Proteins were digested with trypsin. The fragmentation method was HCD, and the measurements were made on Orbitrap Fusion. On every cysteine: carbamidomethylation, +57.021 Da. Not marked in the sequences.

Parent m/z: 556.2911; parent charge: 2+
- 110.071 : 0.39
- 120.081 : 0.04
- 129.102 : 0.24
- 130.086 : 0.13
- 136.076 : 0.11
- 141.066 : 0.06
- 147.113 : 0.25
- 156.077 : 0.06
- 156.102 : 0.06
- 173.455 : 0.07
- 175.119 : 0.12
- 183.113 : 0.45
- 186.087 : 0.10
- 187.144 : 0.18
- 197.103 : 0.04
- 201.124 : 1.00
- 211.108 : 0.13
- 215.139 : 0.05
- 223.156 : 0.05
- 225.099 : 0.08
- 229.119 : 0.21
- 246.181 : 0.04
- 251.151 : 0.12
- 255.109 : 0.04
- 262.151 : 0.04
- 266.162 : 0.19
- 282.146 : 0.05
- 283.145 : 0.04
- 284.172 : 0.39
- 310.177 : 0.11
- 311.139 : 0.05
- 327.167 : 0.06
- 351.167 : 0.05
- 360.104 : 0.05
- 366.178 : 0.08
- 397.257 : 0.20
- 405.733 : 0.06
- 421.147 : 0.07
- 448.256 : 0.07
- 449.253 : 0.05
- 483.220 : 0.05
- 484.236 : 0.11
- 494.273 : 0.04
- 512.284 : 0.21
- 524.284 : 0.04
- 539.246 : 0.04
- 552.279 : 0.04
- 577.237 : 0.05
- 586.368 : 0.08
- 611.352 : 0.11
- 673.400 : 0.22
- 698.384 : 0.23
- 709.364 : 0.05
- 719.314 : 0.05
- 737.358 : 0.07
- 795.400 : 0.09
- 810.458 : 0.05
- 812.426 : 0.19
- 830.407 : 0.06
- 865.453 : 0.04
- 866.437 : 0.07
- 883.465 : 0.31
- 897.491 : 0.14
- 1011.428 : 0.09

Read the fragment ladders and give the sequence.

Precursor neutral mass is 1110.568 Da (m/z 556.2911, charge state 2+).

With water plus a proton (19.018) as the starting point, the y ladder from the C-terminus reads:
y1 147.113: +128.095 = K
y2 284.172: +137.059 = H
y3 397.257: +113.085 = L/I
y4 512.284: +115.027 = D
y5 611.352: +99.068 = V
y6 698.384: +87.032 = S
y7 812.426: +114.042 = N
y8 883.465: +71.039 = A
Delta (MH+ - last y): 228.11 = a mass that would fit D + L/I, or E + V, or M + P

Result: <228.11>ANSVDLHK, incomplete where a mass is shown. Mass does not tell L from I, so L stands for either.

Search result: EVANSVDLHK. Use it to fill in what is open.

Gap 228.11 -> EV (228.111)
Its calculated mass is 1110.567 Da, and the precursor gives 1110.568.

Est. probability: 0.99
Assignments: H immonium = 110.07 | y1-H2O = 129.10 | y1-NH3 = 130.09 | y1 = 147.11 | internal AN = 186.09 | a2 = 201.12 | b2-H2O = 211.11 | internal LH-CO = 223.16 | b2 = 229.12 | internal LH = 251.15 | y2-H2O = 266.16 | b3-H2O = 282.15 | y2 = 284.17 | internal DLH = 366.18 | y3 = 397.26 | b5-H2O = 483.22 | y4-H2O = 494.27 | y4 = 512.28 | y5 = 611.35 | y6 = 698.38 | y7-NH3 = 795.40 | y7 = 812.43 | y8-H2O = 865.45 | y8-NH3 = 866.44 | y8 = 883.47